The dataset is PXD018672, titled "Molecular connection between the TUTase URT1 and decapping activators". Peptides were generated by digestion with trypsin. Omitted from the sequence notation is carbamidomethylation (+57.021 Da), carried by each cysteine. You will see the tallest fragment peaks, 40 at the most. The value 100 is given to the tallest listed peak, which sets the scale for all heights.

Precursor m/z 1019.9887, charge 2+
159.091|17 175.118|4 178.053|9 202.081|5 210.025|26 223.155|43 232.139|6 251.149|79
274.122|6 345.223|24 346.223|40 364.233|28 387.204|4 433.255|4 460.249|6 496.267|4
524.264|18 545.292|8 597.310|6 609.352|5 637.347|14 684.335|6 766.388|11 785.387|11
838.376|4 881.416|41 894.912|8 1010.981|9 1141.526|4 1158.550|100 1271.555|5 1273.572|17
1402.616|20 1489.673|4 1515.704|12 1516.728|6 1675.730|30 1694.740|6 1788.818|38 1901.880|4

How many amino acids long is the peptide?
The peptide has 17 residues.

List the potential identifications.
HLICIEDPFETSHDLGR
Assignment confidence: firm

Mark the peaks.
* 175.118 = y1
* 223.155 = a2
* 232.139 = y2
* 251.149 = b2
* 274.122 = internal-IC
* 345.223 = y3
* 346.223 = b3-H2O
* 364.233 = b3
* 387.204 = internal-LIC
* 460.249 = y4
* 496.267 = a4
* 524.264 = b4
* 597.310 = y5
* 609.352 = a5
* 637.347 = b5
* 684.335 = y6
* 766.388 = b6
* 785.387 = y7
* 838.376 = y14²⁺
* 881.416 = b7
* 894.912 = y15²⁺
* 1010.981 = prec-H2O²⁺
* 1141.526 = y10-NH3
* 1158.550 = y10
* 1273.572 = y11
* 1402.616 = y12
* 1515.704 = y13
* 1675.730 = y14
* 1694.740 = b14
* 1788.818 = y15

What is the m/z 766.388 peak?
The signal at m/z 766.388 is annotated b6: the first 6 residues (HLICIE), charge 1+.

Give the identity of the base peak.
mz=1158.550; ion=y10; description=the last 10 residues (PFETSHDLGR), charge 1+

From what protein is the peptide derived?
UTP:RNA uridylyltransferase 1 (URT1, O64642), residues 702 to 718 (shared; other genes: 3).